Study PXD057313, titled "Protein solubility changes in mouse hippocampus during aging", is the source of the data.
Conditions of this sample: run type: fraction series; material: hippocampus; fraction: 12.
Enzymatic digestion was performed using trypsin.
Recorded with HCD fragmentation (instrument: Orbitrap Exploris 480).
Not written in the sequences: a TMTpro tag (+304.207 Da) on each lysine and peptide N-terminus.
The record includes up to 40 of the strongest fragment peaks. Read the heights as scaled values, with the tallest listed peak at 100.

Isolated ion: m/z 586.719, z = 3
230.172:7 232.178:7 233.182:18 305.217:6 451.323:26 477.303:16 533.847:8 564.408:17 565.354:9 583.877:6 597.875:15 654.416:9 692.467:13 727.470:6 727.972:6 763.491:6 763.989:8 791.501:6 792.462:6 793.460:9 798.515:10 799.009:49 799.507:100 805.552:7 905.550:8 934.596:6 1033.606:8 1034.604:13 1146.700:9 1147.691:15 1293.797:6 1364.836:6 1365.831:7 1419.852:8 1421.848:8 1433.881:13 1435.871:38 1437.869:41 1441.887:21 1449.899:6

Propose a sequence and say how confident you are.
SKELQIK 90% or SKELQLK 10%
I/L variants: identical fragment masses.

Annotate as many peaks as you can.
305.217 = whole tag, 451.323 = y_1, 477.303 = b_3^2, 533.847 = b_4^2, 564.408 = y_2, 597.875 = b_5^2, 654.416 = b_6^2, 692.467 = y_3, 805.552 = y_4, 934.596 = y_5

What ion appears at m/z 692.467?
The m/z 692.467 peak is y_3, meaning the last 3 residues (QIK), charge 1+.

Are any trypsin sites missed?
1, C-terminal to K2.